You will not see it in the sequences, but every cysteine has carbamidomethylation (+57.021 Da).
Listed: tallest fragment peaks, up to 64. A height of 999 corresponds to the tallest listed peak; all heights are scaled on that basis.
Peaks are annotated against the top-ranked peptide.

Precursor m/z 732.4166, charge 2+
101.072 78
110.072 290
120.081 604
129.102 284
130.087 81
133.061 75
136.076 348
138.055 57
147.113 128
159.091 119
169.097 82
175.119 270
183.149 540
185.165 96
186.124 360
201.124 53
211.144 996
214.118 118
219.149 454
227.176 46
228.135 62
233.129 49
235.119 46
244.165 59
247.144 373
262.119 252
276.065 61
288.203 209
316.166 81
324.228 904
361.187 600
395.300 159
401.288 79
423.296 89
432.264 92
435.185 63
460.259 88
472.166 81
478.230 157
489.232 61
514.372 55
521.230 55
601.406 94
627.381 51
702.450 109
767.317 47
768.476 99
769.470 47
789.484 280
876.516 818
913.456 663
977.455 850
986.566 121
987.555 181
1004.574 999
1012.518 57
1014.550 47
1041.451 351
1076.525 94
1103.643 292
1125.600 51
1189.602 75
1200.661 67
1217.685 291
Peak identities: 101.072: Q immonium | 120.081: F immonium | 175.119: y1 | 186.124: int. NV-CO | 201.124: int. SL | 214.118: int. NV | 219.149: a2 | 227.176: int. LL | 228.135: int. VQ | 247.144: b2 | 262.119: int. FN | 288.203: y2 | 361.187: b3 | 401.288: y3 | 432.264: a4 | 460.259: b4 | 514.372: y4 | 601.406: y5 | 702.450: y6 | 789.484: y7 | 876.516: y8 | 986.566: y9-H2O | 987.555: y9-NH3 | 1004.574: y9 | 1103.643: y10 | 1200.661: y11-NH3 | 1217.685: y11
Interpretation: VFNVQSSTSLLLR
Confidence: secure, 99%
PTMs: none | Precursor mass error: +2.9 ppm | Bond coverage: 11 of 12 | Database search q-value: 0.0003 | Neutral mass: 1462.819 Da | Residues the ladder does not order: V1-F2

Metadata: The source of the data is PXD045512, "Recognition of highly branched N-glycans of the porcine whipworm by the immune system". The sample material stems from Trichuris suis. The sample was digested using trypsin. The data come from Q Exactive.